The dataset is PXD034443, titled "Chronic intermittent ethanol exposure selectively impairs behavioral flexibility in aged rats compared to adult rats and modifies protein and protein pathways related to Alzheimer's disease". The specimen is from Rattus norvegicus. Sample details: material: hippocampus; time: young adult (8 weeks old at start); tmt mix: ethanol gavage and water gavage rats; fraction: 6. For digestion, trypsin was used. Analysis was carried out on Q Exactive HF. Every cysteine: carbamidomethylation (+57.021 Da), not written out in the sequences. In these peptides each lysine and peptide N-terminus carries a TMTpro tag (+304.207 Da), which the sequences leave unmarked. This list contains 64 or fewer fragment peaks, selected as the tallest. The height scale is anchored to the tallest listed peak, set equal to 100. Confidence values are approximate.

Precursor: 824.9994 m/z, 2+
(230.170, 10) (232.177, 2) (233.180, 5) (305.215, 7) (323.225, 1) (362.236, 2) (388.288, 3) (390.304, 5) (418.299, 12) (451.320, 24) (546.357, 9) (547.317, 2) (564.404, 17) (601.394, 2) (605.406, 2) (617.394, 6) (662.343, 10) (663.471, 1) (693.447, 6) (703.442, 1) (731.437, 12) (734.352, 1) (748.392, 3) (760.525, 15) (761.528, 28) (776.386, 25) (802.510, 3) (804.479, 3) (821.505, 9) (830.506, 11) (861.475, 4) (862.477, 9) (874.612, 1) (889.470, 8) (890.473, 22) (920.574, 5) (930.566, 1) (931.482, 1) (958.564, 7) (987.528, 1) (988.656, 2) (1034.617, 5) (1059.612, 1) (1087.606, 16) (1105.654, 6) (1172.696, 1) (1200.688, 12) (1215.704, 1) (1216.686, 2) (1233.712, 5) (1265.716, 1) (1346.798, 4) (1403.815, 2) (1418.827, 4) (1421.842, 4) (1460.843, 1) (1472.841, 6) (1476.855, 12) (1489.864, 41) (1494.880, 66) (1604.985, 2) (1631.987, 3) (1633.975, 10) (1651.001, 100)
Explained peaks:
451.320,y1+ +K
564.404,y2+ +L
663.471,y3+ +V
760.525,y4+ +P
362.236,b1+ +G
547.317,b3+ +GQ
662.343,b4+ +D
776.386,b5+ +N
889.470,b6+ +I
748.392,a5+
861.475,a6+
305.215,tag ion
Match: GGQDNIPVLK
Estimated confidence: near certain
Formula: C61[13C]14H127N15[15N]4O21
Error: +2.3 ppm
Matched intensity: 20%
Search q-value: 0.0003
Protein's organism: Rattus norvegicus
Precursor neutral mass: 1647.984 Da
Order taken from the database: G2-Q3